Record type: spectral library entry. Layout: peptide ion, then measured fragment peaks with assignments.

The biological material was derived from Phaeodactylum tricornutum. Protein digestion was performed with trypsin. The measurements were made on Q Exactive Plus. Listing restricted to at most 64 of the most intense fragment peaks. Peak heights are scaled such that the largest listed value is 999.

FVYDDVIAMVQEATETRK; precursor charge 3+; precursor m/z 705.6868
147.112,118 y1
157.133,56 int(IA-CO)
159.076,47
159.091,161
173.091,49 int(AT)
173.128,145
175.118,227
177.102,47
183.149,155
185.127,159 int(IA)
185.164,53 int(VI-CO)
187.107,113 int(DV-CO)
197.128,43
199.180,93
200.139,96 int(VQ-CO)
201.122,190
204.133,53
207.112,42
211.143,133
213.158,46 int(VI)
215.102,43 int(DV)
215.138,96
219.148,999 a2
228.134,50 int(VQ)
229.117,51
233.164,56
235.144,43
242.150,49
244.165,46
247.144,136 b2
257.159,42
258.107,50 int(QE)
276.164,91
288.202,53
299.171,45
330.129,155 int(DDV)
394.123,425 int(YDD)
399.225,42 int(DVIA)
404.260,117 y3
454.193,46
465.197,134
478.276,48
493.191,186 int(VYDD)
514.317,44
532.303,42
577.292,47
634.348,98 y5
660.379,156
688.859,90 y12²⁺
728.361,50
745.409,52
776.405,58
834.408,223 b7-H2O
867.423,112
933.452,55
945.473,50 y8-NH3
962.490,296 y8
1051.544,51
1061.560,340 y9
1064.503,49
1135.533,43 b10-H2O
1192.597,281 y10
1263.635,375 y11
1376.714,117 y12
Estimated probability: 99%

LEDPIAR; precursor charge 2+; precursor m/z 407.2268
86.097,999 immonium L/I
88.040,19 immonium D
101.071,57
102.055,78 immonium E
110.071,157
112.087,20 immonium R-NH3
113.071,19
116.071,24
120.081,206
129.065,19
129.102,269
130.065,41
130.086,91
132.080,13
133.043,21
136.075,187
141.102,26
143.117,69
147.112,103
157.133,40
158.092,30 y1-NH3
159.076,21
159.091,137
167.092,25
169.133,22
170.059,31
173.128,38
175.118,212 y1
181.133,75
183.148,35 int(PI-CO)
185.164,24
187.107,28
187.143,35
197.128,56
201.123,21
204.133,39
207.112,28
209.128,25
211.143,13 int(PI)
213.086,12 int(DP)
215.138,271 a2
228.650,30 y4²⁺
242.635,12
243.133,99 b2
244.163,77
246.155,23 y2
272.170,20
288.202,12
294.180,20
305.182,12
305.667,12
334.179,21
351.203,23
358.160,25 b3
359.240,28 y3
398.200,30
418.223,13
439.265,22 y4-NH3
456.291,507 y4
555.298,24
571.318,158 y5
626.338,22
667.347,27
700.361,80 y6
Estimated probability: 99%

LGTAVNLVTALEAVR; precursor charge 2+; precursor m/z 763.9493
110.071,105
120.081,564
129.066,76
129.102,271
136.075,242
143.118,199 a2
147.112,123
158.092,39 y1-NH3
159.076,63 int(GT)
159.091,113
169.097,66
171.112,179 b2
173.092,91 int(TA)
173.128,55 int(VT-CO)
175.118,427 y1
183.112,78 int(VT-H2O)
183.149,72
185.129,67 int(AL)
185.164,59
197.128,87
200.139,66 int(NL-CO)
201.123,119 int(VT)
211.144,66
212.103,196 int(GTA-H2O)
214.118,72 int(VN)
215.139,71
228.134,150 int(NL)
230.113,82 int(GTA)
240.134,38
244.166,55 a3
254.150,297 b3-H2O
258.107,86
272.159,191 b3
274.187,57 y2
279.134,103
285.155,64 int(AVN)
297.189,130
299.171,102
315.203,115 a4
323.171,56
325.186,307 b4-H2O
327.204,38 int(VNL)
329.180,110 int(GTAV)
343.198,196 b4
345.223,135 y3
396.259,86
397.245,68
398.241,64 int(AVNL)
414.270,92 a5
424.256,87 b5-H2O
442.264,88 b5
474.265,61 y4
521.273,72
539.281,141 b6-NH3
587.348,106 y5
658.385,203 y6
697.397,582
759.434,742 y7
858.503,747 y8
971.585,300 y9
972.604,125
1085.630,999 y10
1184.696,339 y11
1255.722,82 y12
Estimated probability: 99%